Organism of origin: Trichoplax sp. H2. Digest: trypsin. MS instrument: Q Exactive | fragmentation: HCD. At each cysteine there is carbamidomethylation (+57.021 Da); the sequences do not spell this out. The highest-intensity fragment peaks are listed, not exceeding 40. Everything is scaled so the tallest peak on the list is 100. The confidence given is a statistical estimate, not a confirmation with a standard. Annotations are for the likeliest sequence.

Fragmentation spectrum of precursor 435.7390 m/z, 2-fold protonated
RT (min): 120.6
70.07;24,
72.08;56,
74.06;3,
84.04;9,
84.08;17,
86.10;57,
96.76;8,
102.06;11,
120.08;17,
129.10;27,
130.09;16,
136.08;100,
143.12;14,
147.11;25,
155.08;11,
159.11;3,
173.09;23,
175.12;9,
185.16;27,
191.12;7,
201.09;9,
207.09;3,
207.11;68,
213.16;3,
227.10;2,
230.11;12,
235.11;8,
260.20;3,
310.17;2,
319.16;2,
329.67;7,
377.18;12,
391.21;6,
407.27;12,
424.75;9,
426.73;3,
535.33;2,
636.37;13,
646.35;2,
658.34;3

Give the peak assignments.
  74.06 immonium T
  84.04 immonium Q-NH3
  84.08 immonium K-NH3
  86.10 immonium L/I
  120.08 immonium F
  129.10 y(1)-H2O+
  130.09 y(1)-NH3+
  136.08 immonium Y
  147.11 y(1)+
  207.11 a(2)+
  230.11 internal-TQ
  235.11 b(2)+
  260.20 y(2)+
  310.17 y(5)-NH3++
  377.18 internal-TQF
  391.21 y(6)-H2O++
  407.27 y(3)+
  426.73 prec-H2O++
  535.33 y(4)+
  636.37 y(5)+

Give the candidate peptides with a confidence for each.
  AYTQFLK (prob. 0.98)

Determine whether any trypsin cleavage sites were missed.
Zero.